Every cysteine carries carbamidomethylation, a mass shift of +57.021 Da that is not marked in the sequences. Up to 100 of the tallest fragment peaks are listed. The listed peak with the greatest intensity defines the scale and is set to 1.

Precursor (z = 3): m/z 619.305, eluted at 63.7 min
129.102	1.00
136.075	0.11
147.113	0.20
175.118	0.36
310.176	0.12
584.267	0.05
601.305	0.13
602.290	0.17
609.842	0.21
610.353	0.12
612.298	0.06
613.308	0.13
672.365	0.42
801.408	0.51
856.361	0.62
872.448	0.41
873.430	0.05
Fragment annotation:
147.11  y1 +K
310.18  y2 +Y
612.30  y5 +SSQ
856.36  y7 +DE
672.37  b6
801.41  b7 +E
872.45  b8 +A
129.10  y1-18
584.27  y10-17^2
613.31  precursor-18^3
136.08  imm. Y
Candidates, best first:
1) LRLSSDEAKDESSQYK: 0.90
Modified residues: none | Molecular formula: C77H126N22O31 | Matched intensity: 78% | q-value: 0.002 | Protein: Transcriptional regulator, MerR family (PP_2472, Q88K21) | Protein positions: 84-99 | Observed mass: 1854.893 Da

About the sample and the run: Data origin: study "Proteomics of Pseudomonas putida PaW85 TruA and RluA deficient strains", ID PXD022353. organism=Pseudomonas putida KT2440. Experimental condition: strain: PaW85 (KT2440 isogenic); material: whole cells; genotype: truA deletion; medium: M9 glucose + casamino acids; time: mid-log phase. The proteins were cleaved with trypsin. Instrument of acquisition: LTQ Orbitrap XL.